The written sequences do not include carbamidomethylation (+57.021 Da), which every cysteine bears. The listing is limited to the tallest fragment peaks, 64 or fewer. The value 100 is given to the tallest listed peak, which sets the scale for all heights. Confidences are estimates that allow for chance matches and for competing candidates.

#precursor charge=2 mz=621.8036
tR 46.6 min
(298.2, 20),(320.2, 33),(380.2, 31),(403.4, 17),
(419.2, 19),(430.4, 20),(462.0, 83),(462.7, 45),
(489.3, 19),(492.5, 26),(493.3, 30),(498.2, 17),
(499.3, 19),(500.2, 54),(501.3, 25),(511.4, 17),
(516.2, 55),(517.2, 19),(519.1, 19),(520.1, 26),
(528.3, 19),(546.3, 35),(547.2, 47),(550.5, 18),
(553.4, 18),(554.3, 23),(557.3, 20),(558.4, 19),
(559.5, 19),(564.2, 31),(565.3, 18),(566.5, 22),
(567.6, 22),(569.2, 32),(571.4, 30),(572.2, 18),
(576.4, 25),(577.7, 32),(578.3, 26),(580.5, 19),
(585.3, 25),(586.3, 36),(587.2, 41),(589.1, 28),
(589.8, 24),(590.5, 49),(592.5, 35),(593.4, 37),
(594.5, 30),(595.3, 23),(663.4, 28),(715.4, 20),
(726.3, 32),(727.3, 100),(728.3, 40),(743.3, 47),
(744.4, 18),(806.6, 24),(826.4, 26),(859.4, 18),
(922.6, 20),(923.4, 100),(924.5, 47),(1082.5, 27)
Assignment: FGDPVVQSDM[+15.9949]K[+4.0251]
Estimated confidence: 99%
PTMs: oxidation on M10 and a SILAC label on K11 | Formula: C53H79[2H]4N13O19S | Calculated monoisotopic mass: 1241.5900 Da | Precursor mass error: +2.1 ppm | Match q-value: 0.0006 | Protein's organism: Homo sapiens | Residues the ladder does not order: F1-D3, V6-Q7, S8-D9, M10-K11
Fragment annotation: y2 298.2 | y4 500.2 | y6 727.3 | y7 826.4 | y8 923.4 | b3 320.2 | b5 516.2 | b7 743.3 | b5-H2O 498.2 | a7 715.4 | b5 M+1 517.2 | y6 M+1 728.3 | b7 M+1 744.4 | y8 M+1 924.5

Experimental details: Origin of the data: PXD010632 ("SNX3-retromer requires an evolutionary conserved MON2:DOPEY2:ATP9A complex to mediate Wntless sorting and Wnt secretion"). The sample analysed here came from Homo sapiens. Digestion enzyme: trypsin. The fragmentation method was CID, and the measurements were made on LTQ Orbitrap Velos. Expect fragment mass errors of up to 0.5 m/z.